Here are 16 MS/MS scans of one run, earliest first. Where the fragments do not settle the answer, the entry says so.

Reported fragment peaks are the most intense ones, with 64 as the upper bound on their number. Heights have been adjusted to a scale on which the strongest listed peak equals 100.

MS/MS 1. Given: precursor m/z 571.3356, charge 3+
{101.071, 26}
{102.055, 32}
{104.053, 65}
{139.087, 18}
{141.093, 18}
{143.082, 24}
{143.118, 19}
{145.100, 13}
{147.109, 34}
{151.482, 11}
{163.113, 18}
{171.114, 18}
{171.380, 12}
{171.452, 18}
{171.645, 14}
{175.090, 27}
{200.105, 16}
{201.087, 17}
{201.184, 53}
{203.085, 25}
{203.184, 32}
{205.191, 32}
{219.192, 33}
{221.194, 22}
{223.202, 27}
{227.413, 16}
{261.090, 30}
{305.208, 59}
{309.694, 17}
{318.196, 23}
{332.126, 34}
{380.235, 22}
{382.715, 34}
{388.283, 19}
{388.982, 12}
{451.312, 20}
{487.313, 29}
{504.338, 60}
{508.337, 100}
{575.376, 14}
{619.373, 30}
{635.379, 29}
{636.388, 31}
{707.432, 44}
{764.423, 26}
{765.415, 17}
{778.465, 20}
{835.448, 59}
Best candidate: K[iTRAQ8plex]AMEAVAAQGK[iTRAQ8plex] - fairly confident; [iTRAQ8plex]-KAMEAVAAQGK[iTRAQ8plex] - doubtful
Ion assignments (best match):
immonium Q 101.071
immonium E 102.055
immonium M 104.053
internal-AA 143.082
internal-EA 201.087
internal-ME 261.090
cleaved tag 305.208
b3^2 318.196
internal-AME 332.126
b4^2 382.715
y1 451.312
b2-17 487.313
b2 504.338
y2 508.337
y3-17 619.373
b3 635.379
y3 636.388
y4 707.432
b4 764.423
y5 778.465
b5 835.448

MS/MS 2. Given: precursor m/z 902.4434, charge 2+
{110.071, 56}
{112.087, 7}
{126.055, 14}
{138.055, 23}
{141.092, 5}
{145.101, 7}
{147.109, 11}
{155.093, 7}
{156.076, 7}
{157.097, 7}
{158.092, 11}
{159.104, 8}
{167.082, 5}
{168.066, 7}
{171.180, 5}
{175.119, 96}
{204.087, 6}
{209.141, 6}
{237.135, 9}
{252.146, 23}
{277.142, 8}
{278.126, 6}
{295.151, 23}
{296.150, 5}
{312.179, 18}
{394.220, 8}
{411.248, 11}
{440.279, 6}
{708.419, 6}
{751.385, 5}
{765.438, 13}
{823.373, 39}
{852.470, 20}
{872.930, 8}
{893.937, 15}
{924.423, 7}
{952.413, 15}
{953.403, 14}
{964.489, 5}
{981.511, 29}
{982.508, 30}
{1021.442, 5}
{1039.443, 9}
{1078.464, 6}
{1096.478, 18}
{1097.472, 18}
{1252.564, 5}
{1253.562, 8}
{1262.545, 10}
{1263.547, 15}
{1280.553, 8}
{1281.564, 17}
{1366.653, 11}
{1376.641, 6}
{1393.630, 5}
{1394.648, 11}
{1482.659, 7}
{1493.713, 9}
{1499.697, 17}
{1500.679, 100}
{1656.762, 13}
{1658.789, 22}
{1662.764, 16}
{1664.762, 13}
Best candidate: [iTRAQ8plex]-Q[Ammonia-loss]EYDESGPSIVHR - leaning
Ion assignments:
immonium H 110.071
immonium R-17 112.087
y1-17 158.092
y1 175.119
internal-VH-28 209.141
internal-VH 237.135
y2-17 295.151
y2 312.179
y3-17 394.220
y3 411.248
y6 708.419
y7 765.438
b4 823.373
y8 852.470
precursor-17^2 893.937
a5 924.423
b5 952.413
y9-17 964.489
y9 981.511
y9 13C 982.508
b6-18 1021.442
b6 1039.443
b7-18 1078.464
b7 1096.478
b7 13C 1097.472
a9 1252.564
a9 13C 1253.562
b9-18 1262.545
b9-17 1263.547
b9 1280.553
b10 1393.630

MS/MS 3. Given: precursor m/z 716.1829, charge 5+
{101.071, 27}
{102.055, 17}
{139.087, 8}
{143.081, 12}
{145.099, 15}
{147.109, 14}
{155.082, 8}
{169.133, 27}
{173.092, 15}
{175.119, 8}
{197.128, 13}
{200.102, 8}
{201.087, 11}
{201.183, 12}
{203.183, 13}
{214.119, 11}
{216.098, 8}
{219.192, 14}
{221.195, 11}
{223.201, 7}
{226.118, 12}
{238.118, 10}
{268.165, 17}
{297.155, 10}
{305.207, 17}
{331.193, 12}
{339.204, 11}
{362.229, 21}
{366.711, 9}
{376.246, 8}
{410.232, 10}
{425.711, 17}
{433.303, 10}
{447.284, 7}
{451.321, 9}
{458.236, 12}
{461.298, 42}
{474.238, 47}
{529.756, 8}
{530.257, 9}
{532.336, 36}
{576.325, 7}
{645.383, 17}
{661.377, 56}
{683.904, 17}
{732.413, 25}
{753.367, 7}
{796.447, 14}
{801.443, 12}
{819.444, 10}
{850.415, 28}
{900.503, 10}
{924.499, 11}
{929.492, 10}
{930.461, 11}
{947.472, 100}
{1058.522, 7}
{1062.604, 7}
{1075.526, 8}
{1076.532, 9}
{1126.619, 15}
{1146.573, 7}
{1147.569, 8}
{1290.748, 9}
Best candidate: [iTRAQ8plex]-GVAEASQPDK[iTRAQ8plex]PSAPVAAAATAQPPASHGPER selected as M+3 - fairly confident
Ion assignments:
immonium Q 101.071
immonium E 102.055
internal-AA 143.081
internal-GP 155.082
internal-PV-28 169.133
internal-AT 173.092
y1 175.119
internal-PV 197.128
internal-AQ 200.102
internal-AE 201.087
internal-AAA 214.119
internal-SQ 216.098
internal-QP 226.118
internal-APV 268.165
internal-AQP 297.155
internal-APVA 339.204
b1 362.229
y8^2 425.711
a2 433.303
y4 458.236
b2 461.298
y9^2 474.238
y10-17^2 529.756
y10-17^2 13C 530.257
b3 532.336
internal-PDK[iTRAQ8plex] 645.383
b4 661.377
b5 732.413
y7 753.367
b10^2 796.447
b6-18 801.443
b6 819.444
y8 850.415
internal-PDK[iTRAQ8plex]PSA 900.503
b7-18 929.492
y9-17 930.461
y9 947.472
y10-17 1058.522
y10 1075.526
y10 13C 1076.532
y11 1146.573
y11 13C 1147.569

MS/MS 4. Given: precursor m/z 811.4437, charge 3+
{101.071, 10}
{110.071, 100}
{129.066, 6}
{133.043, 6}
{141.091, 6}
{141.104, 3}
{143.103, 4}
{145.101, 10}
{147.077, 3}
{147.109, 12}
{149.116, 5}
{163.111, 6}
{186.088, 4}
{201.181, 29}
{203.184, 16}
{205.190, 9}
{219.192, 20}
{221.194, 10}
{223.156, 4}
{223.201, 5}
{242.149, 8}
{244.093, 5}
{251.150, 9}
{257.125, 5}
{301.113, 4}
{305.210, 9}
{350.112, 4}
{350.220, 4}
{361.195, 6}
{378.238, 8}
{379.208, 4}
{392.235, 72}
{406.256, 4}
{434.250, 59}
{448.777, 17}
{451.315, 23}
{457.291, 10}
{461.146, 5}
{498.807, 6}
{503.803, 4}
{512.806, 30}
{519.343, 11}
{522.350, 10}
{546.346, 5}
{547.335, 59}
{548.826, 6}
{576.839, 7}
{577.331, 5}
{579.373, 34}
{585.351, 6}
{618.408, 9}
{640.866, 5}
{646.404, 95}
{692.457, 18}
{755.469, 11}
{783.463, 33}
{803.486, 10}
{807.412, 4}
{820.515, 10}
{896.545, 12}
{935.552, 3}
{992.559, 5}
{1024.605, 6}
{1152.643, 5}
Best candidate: [iTRAQ8plex]-EIVHIQAGQC[Carbamidomethyl]GN[Deamidated]QIGAK[iTRAQ8plex] - tentative; [iTRAQ8plex]-EIVHLQAGQC[Carbamidomethyl]GN[Deamidated]QIGAK[iTRAQ8plex] - tentative
Ion assignments (best match):
immonium Q 101.071
immonium H 110.071
internal-AG 129.066
immonium C(cam) 133.043
internal-GQ 186.088
internal-HI-28 223.156
internal-IQ 242.149
internal-N[Deamidated]Q 244.093
internal-HI 251.150
internal-QAG 257.125
internal-GN[Deamidated]Q 301.113
cleaved tag 305.210
internal-HIQ 379.208
b4^2 392.235
a1 406.256
b1 434.250
b5^2 448.777
y1 451.315
internal-QC[Carbamidomethyl]GN[Deamidated] 461.146
b6-18^2 503.803
b6^2 512.806
a2 519.343
y2 522.350
b2 547.335
b8^2 576.839
y3 579.373
a3 618.408
b9^2 640.866
b3 646.404
y4 692.457
a4 755.469
b4 783.463
y5-17 803.486
y5 820.515
b5 896.545
y7 992.559
b6 1024.605

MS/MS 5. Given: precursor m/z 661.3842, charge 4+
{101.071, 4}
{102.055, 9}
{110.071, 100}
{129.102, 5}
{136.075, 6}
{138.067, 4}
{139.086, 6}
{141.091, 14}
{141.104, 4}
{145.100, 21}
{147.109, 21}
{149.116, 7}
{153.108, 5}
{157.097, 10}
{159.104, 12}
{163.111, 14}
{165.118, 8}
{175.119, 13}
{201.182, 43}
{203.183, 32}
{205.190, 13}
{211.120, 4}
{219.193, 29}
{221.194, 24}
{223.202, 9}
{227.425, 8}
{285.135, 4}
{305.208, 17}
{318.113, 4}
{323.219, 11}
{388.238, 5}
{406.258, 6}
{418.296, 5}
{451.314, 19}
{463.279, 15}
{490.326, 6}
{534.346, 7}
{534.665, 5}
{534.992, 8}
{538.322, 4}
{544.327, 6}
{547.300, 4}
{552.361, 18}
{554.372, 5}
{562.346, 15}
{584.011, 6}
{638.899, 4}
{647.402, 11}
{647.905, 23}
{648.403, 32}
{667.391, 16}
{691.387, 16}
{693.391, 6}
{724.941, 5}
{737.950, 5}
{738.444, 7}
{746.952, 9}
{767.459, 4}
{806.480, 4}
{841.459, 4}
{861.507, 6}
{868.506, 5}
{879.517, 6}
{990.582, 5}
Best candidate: [iTRAQ8plex]-TGVELGK[iTRAQ8plex]PTHFTVN[Deamidated]TK[iTRAQ8plex] - confident
Ion assignments:
immonium E 102.055
immonium H 110.071
cleaved tag 305.208
b1 406.258
y1 451.314
b2 463.279
a3 534.346
y2 552.361
b3 562.346
b7^2 647.402
y3 667.391
b4 691.387
b11-18^2 879.517

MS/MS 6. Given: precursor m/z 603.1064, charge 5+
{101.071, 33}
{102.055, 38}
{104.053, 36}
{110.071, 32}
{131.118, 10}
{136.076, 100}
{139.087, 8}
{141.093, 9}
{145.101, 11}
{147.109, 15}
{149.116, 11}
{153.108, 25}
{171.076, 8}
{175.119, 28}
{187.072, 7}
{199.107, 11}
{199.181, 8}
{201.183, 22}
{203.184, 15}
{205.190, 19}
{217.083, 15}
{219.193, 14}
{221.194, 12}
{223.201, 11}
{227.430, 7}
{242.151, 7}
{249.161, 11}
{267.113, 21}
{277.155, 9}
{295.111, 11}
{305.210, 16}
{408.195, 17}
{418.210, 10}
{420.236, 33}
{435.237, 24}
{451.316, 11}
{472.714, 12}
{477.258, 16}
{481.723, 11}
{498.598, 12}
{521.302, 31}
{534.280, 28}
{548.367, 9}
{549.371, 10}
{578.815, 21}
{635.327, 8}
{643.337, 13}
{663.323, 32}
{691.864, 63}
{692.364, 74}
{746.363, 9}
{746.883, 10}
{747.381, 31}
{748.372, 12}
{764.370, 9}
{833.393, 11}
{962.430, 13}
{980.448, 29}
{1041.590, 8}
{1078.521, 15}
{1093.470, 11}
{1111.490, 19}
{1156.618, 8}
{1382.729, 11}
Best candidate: [iTRAQ8plex]-N[Deamidated]GGETSEMYLIQPEDSSK[iTRAQ8plex]PYR selected as M+1 - fairly confident
Ion assignments:
immonium Q 101.071
immonium E 102.055
immonium M 104.053
immonium Y 136.076
y1 175.119
internal-GE 187.072
internal-SE 217.083
internal-IQ 242.151
internal-YL-28 249.161
internal-MY-28 267.113
internal-YL 277.155
internal-MY 295.111
cleaved tag 305.210
internal-MYL 408.195
y3-17 418.210
b1 420.236
y3 435.237
b2 477.258
y6^2 521.302
b3 534.280
y7^2 578.815
a4 635.327
y8^2 643.337
b4 663.323
y9^2 691.864
y9^2 13C 692.364
b5-18 746.363
y10-18^2 746.883
y10-17^2 747.381
b5 764.370
b6-18 833.393
b7-18 962.430
b7 980.448
y6 1041.590
b8-18 1093.470
b8 1111.490
y7 1156.618
y9 1382.729

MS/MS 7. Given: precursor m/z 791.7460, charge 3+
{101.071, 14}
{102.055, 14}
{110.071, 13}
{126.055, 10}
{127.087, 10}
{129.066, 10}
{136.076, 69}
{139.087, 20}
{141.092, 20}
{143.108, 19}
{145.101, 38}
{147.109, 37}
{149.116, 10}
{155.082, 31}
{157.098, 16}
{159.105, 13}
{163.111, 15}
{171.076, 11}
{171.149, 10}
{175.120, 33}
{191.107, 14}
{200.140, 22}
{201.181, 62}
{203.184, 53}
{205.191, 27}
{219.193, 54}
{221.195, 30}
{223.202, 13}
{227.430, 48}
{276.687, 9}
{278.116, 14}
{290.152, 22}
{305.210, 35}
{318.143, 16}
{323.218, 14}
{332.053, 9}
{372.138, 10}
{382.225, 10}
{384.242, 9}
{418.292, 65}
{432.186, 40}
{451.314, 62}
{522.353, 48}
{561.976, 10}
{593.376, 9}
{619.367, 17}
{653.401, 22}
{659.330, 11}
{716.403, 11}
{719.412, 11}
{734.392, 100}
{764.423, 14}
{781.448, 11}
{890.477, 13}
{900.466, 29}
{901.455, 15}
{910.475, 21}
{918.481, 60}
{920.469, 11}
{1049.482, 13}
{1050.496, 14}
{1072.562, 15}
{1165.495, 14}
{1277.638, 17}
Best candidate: [iTRAQ8plex]-ISNDPSPGYNIEQMAK[iTRAQ8plex] selected as M+1 - leaning; [iTRAQ8plex]-ISNDPSPGYN[Deamidated]IEQMAK[iTRAQ8plex] - doubtful
Ion assignments (best match):
immonium Q 101.071
immonium E 102.055
immonium Y 136.076
cleaved tag 305.210
internal-PGY 318.143
b1 418.292
internal-PGYN 432.186
y1 451.314
y2 522.353
b3 619.367
y3 653.401
b4 734.392
y4-17 764.423
y4 781.448
a6 890.477
b6-18 900.466
b6-17 901.455
b6 918.481
b8 1072.562

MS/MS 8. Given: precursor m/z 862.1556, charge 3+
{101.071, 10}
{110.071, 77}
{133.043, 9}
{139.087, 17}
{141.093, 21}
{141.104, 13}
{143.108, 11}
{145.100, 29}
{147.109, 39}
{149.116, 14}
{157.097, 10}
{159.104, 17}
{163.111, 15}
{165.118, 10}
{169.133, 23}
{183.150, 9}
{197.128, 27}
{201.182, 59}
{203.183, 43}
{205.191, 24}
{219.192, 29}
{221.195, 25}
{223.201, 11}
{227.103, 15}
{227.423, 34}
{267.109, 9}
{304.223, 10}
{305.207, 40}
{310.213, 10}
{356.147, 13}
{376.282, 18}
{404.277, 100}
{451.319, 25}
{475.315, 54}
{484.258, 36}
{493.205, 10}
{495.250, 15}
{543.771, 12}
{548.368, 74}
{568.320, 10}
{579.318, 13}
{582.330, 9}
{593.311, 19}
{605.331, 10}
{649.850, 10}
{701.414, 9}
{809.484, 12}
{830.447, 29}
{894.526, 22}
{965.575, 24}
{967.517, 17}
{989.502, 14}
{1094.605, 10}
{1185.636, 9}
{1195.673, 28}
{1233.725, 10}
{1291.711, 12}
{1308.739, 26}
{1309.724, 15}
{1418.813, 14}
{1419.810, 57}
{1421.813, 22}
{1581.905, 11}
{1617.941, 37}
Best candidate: unidentified

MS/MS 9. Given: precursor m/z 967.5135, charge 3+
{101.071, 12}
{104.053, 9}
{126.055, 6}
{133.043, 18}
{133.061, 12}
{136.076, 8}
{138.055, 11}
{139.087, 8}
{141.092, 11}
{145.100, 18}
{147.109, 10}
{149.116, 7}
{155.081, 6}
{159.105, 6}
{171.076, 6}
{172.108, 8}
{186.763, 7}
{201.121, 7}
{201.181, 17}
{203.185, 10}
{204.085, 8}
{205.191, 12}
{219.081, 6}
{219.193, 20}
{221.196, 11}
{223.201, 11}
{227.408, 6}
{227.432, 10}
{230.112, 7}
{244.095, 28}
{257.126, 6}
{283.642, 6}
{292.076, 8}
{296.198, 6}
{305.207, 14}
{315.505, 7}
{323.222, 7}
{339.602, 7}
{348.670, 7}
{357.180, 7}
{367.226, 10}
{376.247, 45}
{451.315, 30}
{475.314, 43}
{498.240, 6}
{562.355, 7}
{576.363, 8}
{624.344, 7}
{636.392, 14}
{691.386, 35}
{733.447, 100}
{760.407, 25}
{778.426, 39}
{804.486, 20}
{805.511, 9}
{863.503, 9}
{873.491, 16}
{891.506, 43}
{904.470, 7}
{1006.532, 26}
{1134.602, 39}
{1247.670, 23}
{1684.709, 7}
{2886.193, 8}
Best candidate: [iTRAQ8plex]-AVTDSIN[Deamidated]QLISMC[Carbamidomethyl]TQQAPGQK[iTRAQ8plex] selected as M+1 - fairly confident
Ion assignments:
immonium Q 101.071
immonium M 104.053
immonium C(cam) 133.043
internal-PG 155.081
internal-VT 201.121
internal-SM 219.081
internal-TQ 230.112
internal-MC[Carbamidomethyl] 292.076
y4^2 367.226
b1 376.247
y1 451.315
b2 475.314
y2-17 562.355
b3 576.363
y3 636.392
b4 691.386
y4 733.447
b5-18 760.407
b5 778.426
y5 804.486
a6 863.503
b6-18 873.491
b6 891.506
b7 1006.532
b8 1134.602
b9 1247.670

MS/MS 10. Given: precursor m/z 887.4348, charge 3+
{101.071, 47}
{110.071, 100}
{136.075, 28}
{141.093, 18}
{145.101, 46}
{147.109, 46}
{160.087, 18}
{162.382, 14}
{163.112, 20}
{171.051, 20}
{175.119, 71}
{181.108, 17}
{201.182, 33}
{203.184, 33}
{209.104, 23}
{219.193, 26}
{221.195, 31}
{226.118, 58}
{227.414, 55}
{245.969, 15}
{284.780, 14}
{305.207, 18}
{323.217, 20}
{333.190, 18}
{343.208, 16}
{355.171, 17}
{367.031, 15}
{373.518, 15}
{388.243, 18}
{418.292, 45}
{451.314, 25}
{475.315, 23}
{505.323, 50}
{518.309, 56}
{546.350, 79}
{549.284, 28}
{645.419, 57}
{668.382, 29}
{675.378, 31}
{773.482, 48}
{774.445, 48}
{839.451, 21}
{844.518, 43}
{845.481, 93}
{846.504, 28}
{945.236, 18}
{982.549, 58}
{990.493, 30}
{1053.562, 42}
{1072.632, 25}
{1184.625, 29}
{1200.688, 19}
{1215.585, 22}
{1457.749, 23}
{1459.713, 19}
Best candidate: [iTRAQ8plex]-TVYGGGC[Carbamidomethyl]SEM[Oxidation]LMAHAVTQLASR selected as M+1 - fairly confident; [iTRAQ8plex]-TVYGGGC[Carbamidomethyl]SEMLM[Oxidation]AHAVTQLASR selected as M+1 - doubtful
Ion assignments (best match):
immonium Q 101.071
immonium H 110.071
immonium Y 136.075
y1 175.119
y3 333.190
b2 505.323
b3 668.382
y6 675.378
y7 774.445
b6 839.451
y8 845.481
y9 982.549
y10 1053.562
y11 1184.625
b9 1215.585

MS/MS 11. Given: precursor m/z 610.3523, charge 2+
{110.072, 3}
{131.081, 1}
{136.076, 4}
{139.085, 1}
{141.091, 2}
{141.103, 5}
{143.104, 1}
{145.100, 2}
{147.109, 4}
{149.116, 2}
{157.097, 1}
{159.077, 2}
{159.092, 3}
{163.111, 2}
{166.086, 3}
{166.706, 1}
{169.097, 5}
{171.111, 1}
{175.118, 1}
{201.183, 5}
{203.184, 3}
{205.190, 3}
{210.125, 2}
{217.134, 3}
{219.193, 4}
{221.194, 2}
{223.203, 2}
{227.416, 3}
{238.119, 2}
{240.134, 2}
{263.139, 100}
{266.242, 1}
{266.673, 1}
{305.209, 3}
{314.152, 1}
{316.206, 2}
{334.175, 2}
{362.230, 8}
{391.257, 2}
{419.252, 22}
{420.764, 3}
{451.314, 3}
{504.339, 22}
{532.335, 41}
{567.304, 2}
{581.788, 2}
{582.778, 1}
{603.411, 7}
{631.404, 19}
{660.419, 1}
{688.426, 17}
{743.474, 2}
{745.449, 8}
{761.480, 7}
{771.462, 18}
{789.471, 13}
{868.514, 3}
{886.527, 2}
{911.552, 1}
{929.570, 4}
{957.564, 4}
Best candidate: [iTRAQ8plex]-GGLVGTPAPF - confident
Ion assignments:
internal-GT-28 131.081
internal-PA-28 141.103
internal-VG 157.097
internal-GT 159.077
y1 166.086
internal-PA 169.097
internal-GL 171.111
y2 263.139
cleaved tag 305.209
y3 334.175
b1 362.230
a2 391.257
b2 419.252
a3 504.339
b3 532.335
a4 603.411
b4 631.404
b5 688.426
a6 761.480
b6-18 771.462
b6 789.471
b7-18 868.514
b7 886.527
a8 929.570
b8 957.564

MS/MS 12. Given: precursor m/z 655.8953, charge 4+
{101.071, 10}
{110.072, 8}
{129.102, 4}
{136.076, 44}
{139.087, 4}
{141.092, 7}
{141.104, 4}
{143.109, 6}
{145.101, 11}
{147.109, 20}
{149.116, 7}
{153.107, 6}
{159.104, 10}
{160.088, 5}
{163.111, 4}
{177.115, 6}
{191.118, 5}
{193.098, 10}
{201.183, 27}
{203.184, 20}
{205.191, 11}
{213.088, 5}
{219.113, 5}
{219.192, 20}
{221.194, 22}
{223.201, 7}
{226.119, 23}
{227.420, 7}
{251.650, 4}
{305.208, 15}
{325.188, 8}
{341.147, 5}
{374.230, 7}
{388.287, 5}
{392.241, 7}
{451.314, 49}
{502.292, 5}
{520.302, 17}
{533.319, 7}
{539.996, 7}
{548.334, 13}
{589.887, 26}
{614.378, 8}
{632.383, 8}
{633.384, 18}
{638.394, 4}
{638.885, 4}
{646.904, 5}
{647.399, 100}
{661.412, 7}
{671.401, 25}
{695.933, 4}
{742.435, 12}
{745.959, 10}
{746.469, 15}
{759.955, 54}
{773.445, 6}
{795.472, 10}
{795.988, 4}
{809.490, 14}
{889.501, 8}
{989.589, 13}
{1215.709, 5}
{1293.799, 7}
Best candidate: [iTRAQ8plex]-SQLLK[iTRAQ8plex]DPQVLFAGYK[iTRAQ8plex] selected as M+1 - confident
Ion assignments:
immonium Q 101.071
immonium Y 136.076
internal-FA-28 191.118
internal-DP 213.088
internal-FA 219.113
internal-PQ 226.119
internal-PQV 325.188
b1 392.241
y1 451.314
b2-18 502.292
b2 520.302
internal-K[iTRAQ8plex]D 548.334
b5^2 589.887
y2 614.378
b3 633.384
b6-18^2 638.394
b6-17^2 638.885
b6^2 647.399
internal-LK[iTRAQ8plex]D 661.412
y3 671.401
b7^2 695.933
y4 742.435
b4 746.469
b8^2 759.955
internal-K[iTRAQ8plex]DPQ 773.445
b9^2 809.490
y5 889.501
b6 1293.799

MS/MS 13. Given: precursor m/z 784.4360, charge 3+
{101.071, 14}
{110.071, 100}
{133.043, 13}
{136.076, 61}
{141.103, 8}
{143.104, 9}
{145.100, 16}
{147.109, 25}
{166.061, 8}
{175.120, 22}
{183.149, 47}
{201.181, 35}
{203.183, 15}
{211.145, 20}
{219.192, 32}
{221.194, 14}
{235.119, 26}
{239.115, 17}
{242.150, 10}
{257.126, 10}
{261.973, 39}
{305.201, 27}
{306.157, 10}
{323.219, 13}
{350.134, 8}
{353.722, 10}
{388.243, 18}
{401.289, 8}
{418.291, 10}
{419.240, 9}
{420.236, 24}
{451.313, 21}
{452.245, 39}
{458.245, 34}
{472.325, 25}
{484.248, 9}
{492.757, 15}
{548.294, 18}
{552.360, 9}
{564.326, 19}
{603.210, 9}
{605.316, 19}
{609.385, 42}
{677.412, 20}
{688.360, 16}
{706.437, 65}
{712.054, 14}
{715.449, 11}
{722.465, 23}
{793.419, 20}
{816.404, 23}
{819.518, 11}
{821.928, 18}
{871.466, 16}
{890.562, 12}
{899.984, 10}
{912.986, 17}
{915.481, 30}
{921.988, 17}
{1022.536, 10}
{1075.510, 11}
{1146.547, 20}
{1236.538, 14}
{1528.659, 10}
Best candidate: [iTRAQ8plex]-DQGPNVC[Carbamidomethyl]ALQQILGTK[iTRAQ8plex] selected as M+1 - fairly confident
Ion assignments:
immonium Q 101.071
immonium C(cam) 133.043
y3^2 305.201
b1 420.236
y1 451.313
b2 548.294
y2 552.360
b3 605.316
y3 609.385
y4 722.465
b5 816.404
b6 915.481
b7 1075.510
b8 1146.547

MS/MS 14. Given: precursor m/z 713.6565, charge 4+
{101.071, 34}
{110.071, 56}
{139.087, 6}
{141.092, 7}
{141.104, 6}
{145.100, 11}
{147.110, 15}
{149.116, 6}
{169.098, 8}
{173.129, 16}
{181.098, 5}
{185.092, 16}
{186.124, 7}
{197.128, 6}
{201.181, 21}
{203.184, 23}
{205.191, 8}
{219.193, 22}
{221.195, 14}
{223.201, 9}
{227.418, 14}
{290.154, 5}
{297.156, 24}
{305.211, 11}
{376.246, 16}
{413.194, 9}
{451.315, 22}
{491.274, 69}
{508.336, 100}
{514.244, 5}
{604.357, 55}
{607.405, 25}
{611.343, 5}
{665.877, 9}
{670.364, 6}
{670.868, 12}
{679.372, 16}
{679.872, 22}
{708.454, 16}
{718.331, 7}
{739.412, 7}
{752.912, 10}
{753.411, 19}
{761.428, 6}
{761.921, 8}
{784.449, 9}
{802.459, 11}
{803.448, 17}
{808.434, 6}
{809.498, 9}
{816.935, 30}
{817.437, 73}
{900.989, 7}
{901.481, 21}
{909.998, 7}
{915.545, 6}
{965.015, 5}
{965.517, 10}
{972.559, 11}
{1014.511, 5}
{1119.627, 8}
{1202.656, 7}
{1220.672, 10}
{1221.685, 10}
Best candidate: [iTRAQ8plex]-ADLPTLGFTHFQPAQLTTVGK[iTRAQ8plex] selected as M+1 - confident
Ion assignments:
immonium Q 101.071
immonium H 110.071
internal-PA 169.098
internal-QPA 297.156
cleaved tag 305.211
b1 376.246
internal-HFQ 413.194
y1 451.315
b2 491.274
y2 508.336
b3 604.357
y3 607.405
b10-18^2 670.364
b10-18^2 13C 670.868
b10^2 679.372
b10^2 13C 679.872
y4 708.454
b11^2 752.912
b11^2 13C 753.411
b5-18 784.449
b5 802.459
y5 809.498
b12^2 816.935
b12^2 13C 817.437
b14^2 900.989
b6 915.545
b15^2 965.015
b15^2 13C 965.517
b7 972.559
b8 1119.627
b9-18 1202.656
b9 1220.672
b9 13C 1221.685

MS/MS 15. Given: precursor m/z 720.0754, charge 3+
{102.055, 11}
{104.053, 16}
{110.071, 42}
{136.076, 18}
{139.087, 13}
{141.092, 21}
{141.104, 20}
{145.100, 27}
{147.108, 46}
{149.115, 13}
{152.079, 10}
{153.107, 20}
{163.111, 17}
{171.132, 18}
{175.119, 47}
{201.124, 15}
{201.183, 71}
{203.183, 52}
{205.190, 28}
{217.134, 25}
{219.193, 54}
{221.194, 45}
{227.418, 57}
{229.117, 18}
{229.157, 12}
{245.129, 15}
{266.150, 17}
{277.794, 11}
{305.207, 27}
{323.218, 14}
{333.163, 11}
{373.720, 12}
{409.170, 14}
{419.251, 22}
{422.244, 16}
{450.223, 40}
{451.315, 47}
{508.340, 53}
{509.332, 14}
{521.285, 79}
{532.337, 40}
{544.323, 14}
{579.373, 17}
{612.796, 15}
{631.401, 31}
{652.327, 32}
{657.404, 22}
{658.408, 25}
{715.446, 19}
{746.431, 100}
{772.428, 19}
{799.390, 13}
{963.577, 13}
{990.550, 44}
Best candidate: [iTRAQ8plex]-NLVDPFVEVNFAGK[iTRAQ8plex] selected as M+1 - fairly confident
Ion assignments:
immonium E 102.055
b1 419.251
y1 451.315
y2 508.340
b2 532.337
y3 579.373
b3 631.401
b4 746.431
b6 990.550

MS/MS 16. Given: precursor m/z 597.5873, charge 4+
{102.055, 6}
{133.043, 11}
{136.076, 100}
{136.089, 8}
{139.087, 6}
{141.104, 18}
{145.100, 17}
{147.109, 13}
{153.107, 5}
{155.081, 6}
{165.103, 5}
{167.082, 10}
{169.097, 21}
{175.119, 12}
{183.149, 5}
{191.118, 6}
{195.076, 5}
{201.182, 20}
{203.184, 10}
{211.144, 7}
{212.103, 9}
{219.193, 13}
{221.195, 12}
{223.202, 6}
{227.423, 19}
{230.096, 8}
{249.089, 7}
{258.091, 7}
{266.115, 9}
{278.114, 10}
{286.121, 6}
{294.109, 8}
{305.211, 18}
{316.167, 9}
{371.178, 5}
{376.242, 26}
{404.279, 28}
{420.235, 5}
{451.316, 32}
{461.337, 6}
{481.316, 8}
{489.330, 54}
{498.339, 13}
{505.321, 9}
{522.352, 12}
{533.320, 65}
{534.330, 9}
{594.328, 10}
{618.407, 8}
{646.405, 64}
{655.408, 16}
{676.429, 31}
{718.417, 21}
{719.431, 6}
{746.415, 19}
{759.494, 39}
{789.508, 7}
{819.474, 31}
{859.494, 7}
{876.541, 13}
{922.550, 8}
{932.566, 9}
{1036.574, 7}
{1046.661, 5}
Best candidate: [iTRAQ8plex]-VELLYNPAFC[Carbamidomethyl]SLAT[Dehydrated]AK[iTRAQ8plex] - fairly confident
Ion assignments:
immonium E 102.055
immonium C(cam) 133.043
immonium Y 136.076
internal-AT[Dehydrated] 155.081
internal-PA 169.097
internal-NP 212.103
internal-YN 278.114
cleaved tag 305.211
b1 404.279
y1 451.316
a2 505.321
y2 522.352
b2 533.320
a3 618.407
b3 646.405
y4 676.429
b4 759.494
y5 789.508
y6 876.541
b5 922.550
y7 1036.574

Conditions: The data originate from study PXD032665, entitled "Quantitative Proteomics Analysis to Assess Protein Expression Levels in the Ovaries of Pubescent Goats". Species of origin: Capra hircus. For digestion, trypsin was used. Spectrometer: Q Exactive HF.